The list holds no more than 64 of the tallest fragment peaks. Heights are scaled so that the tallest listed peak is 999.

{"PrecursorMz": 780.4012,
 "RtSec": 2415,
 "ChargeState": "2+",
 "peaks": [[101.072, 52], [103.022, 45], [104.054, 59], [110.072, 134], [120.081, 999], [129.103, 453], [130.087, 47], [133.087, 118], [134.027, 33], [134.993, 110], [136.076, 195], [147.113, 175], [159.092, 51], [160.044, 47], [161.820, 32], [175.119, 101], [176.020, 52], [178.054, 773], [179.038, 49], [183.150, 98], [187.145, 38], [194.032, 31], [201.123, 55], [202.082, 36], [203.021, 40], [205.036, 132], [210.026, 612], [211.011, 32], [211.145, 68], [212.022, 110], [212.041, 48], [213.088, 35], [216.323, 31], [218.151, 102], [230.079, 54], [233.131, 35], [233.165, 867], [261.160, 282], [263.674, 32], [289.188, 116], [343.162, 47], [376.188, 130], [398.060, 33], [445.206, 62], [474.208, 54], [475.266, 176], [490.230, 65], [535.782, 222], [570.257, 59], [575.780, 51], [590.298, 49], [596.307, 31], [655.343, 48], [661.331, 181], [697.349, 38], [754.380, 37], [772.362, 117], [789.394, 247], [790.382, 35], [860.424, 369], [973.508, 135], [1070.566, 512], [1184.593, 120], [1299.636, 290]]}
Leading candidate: FIN[Deamidated]NPLAQADWAAK 99%
Modified residues: deamidation on N3
Molecular formula: C72H106N18O21
Monoisotopic mass: 1558.7780 Da
Share of listed intensity explained: 66%
Cleavages seen: 12 of 13
Source protein: Myosin-9 (MYH9, P35579)
Residues: 16-29
Taxon: Homo sapiens
Neutral mass: 1558.788 Da
Order not shown by the fragments: F1-I2
Peak annotations: Q immonium 101.072, F immonium 120.081, y1-H2O 129.103, y1-NH3 130.087, y1 147.113, W immonium 159.092, internal PL-CO 183.150, y2-NH3 201.123, internal N[Deamidated]N-CO 202.082, internal PL 211.145, y2 218.151, internal N[Deamidated]N 230.079, a2 233.165, b2 261.160, y3 289.188, internal IN[Deamidated]N 343.162, b3 376.188, y4 475.266, b4 490.230, y10++ 535.782, b5-NH3 570.257, y5 590.298, internal PLAQAD 596.307, y6 661.331, b7-NH3 754.380, y7-NH3 772.362, y7 789.394, y8 860.424, y9 973.508, y10 1070.566, y11 1184.593, y12 1299.636

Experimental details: Sample: Homo sapiens. The experiment used HCD for fragmentation.